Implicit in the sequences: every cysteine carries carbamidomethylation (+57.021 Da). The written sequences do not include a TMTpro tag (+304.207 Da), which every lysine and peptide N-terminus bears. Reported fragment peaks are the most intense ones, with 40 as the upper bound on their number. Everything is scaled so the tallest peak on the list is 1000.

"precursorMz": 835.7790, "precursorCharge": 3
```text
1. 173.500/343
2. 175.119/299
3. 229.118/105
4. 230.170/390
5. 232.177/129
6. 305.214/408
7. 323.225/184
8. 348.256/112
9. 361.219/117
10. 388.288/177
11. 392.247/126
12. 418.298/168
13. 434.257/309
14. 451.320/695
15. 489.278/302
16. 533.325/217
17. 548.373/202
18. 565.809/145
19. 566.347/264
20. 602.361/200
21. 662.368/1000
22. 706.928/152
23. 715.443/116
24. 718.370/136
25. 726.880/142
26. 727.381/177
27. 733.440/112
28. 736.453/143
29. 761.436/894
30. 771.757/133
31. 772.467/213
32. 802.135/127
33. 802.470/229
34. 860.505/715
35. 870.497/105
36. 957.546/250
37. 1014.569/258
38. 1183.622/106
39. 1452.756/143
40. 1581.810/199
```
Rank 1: EVEVVPSNM[Oxidation]WGGQGLLGASVR
Probability: 90%
Not ruled out: none
Explained intensity: 54%; Backbone bonds with an ion: 12 of 20; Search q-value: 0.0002; Observed mass: 2504.315 Da; Order not fixed by the main ion series: P6-W10, G11-Q13, G17-A18, S19-V20
Peak identities: 175.119 y(1), 229.118 int. VE, 305.214 whole tag, 361.219 y(3), 434.257 b(1), 489.278 y(5), 533.325 b(2), 602.361 y(6), 662.368 b(3), 715.443 y(7), 733.440 a(4), 761.436 b(4), 772.467 y(8), 860.505 b(5), 1014.569 y(11), 1183.622 y(12)-NH3, 1581.810 y(16)-CH4SO

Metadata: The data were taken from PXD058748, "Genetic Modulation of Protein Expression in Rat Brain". Biological source: Rattus norvegicus. Conditions of this sample: material: whole brain. Protease for the digest: trypsin. Precursors were fragmented using HCD; instrument: Orbitrap Fusion.